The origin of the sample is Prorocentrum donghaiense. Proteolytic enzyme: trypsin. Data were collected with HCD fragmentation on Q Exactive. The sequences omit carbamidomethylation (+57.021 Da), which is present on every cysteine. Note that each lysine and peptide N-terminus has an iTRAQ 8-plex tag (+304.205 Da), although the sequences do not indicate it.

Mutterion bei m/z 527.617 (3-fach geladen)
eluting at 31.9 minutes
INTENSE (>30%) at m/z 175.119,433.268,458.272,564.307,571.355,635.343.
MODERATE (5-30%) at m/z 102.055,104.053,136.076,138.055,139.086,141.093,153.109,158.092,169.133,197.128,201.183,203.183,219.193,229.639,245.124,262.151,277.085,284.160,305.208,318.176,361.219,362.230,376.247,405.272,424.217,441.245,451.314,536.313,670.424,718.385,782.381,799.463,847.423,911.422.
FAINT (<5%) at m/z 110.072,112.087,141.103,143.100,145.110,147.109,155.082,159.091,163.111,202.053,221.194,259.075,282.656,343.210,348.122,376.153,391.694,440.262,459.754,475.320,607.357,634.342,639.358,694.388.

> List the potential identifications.
  GAMAM(ox)EVIPVSR, probability 0.99

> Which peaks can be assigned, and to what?
m/z 102.055: immonium E
m/z 104.053: immonium M
m/z 112.087: immonium R-NH3
m/z 158.092: y1-NH3
m/z 169.133: internal-PV-CO
m/z 175.119: y1
m/z 197.128: internal-PV
m/z 229.639: y4²⁺
m/z 245.124: y2-NH3
m/z 259.075: internal-M(ox)E-H2O
m/z 262.151: y2
m/z 277.085: internal-M(ox)E
m/z 284.160: internal-PVS
m/z 343.210: y3-H2O
m/z 348.122: internal-AM(ox)E
m/z 361.219: y3
m/z 362.230: b1
m/z 376.153: internal-M(ox)EV
m/z 405.272: a2
m/z 433.268: b2
m/z 440.262: y4-H2O
m/z 441.245: y4-NH3
m/z 458.272: y4
m/z 536.313: a3
m/z 564.307: b3
m/z 571.355: y5
m/z 635.343: b4
m/z 670.424: y6
m/z 718.385: b5-CH4SO
m/z 782.381: b5
m/z 799.463: y7
m/z 847.423: b6-CH4SO
m/z 911.422: b6

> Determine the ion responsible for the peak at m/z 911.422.
m/z 911.422 is identified as b6, representing the first 6 residues (GAMAME), charge 1+.